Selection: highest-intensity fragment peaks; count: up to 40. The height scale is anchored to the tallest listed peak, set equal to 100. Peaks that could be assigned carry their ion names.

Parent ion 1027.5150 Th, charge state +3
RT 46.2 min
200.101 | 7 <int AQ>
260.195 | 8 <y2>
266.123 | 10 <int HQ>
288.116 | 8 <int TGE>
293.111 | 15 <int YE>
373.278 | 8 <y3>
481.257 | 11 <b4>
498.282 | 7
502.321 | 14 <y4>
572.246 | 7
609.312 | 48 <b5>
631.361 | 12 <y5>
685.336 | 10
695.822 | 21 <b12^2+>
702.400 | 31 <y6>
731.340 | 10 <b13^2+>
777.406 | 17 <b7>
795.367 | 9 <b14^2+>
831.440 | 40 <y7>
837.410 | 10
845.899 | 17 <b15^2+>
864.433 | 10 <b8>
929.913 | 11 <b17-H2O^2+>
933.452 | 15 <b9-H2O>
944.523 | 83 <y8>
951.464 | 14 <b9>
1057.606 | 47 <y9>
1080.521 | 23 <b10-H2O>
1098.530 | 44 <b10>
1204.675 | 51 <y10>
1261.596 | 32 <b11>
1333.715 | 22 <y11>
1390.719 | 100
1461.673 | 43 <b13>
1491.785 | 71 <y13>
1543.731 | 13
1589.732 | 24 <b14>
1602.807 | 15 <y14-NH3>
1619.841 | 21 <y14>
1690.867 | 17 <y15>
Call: VMIHQPASSFYEAQTGEFILEAEELLK
How sure: secure, 99%
Close rivals: none in contention
Theoretical neutral mass: 3079.5212 Da | Precursor mass error: +0.6 ppm | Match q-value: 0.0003 | Neutral mass: 3079.523 Da | Order not fixed by the main ion series: V1-H4, P6-A7, L26-K27

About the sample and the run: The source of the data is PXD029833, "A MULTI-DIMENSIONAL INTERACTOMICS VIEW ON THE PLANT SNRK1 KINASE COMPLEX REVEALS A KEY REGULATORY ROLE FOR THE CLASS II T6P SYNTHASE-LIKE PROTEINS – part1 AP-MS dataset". Sample organism: Arabidopsis thaliana. The peptides come from proteins digested with trypsin.